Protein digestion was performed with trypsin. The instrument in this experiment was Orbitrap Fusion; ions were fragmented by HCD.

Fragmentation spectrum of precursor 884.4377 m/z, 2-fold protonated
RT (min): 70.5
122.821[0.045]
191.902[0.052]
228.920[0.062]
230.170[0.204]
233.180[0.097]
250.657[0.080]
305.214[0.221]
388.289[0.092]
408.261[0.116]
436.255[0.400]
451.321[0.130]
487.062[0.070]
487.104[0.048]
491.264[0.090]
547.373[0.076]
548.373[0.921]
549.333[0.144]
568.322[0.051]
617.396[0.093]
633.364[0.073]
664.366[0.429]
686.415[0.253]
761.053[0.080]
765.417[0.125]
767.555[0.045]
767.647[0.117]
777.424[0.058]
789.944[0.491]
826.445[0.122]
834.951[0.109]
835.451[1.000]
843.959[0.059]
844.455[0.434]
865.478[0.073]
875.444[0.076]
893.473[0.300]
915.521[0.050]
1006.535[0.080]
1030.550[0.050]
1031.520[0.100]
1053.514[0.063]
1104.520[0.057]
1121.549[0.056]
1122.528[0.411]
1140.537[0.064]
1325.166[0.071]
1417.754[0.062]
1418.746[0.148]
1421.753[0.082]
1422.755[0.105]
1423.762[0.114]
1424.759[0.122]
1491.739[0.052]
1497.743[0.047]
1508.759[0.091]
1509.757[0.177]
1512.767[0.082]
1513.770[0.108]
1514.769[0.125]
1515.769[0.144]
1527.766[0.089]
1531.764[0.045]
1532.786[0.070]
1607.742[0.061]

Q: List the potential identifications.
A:
#1 (+304.21)-MLDTQC(+57.02)S(+79.97)PK(+304.21), probability 99%

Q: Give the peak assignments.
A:
  305.214 whole tag
  408.261 a(1)
  436.255 b(1)
  451.321 y(1)
  548.373 y(2)
  549.333 b(2)
  617.396 y(3)-H3PO4
  664.366 b(3)
  765.417 b(4)
  777.424 y(4)-H3PO4
  835.451 precursor-H3PO4 2+
  865.478 a(5)
  893.473 b(5)
  1006.535 y(6)-H3PO4
  1053.514 b(6)
  1104.520 y(6)
  1121.549 y(7)-H3PO4
  1122.528 b(7)-H3PO4

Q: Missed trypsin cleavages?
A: No.

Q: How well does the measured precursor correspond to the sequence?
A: Calculated m/z 884.4369 implies an error of +0.9 ppm.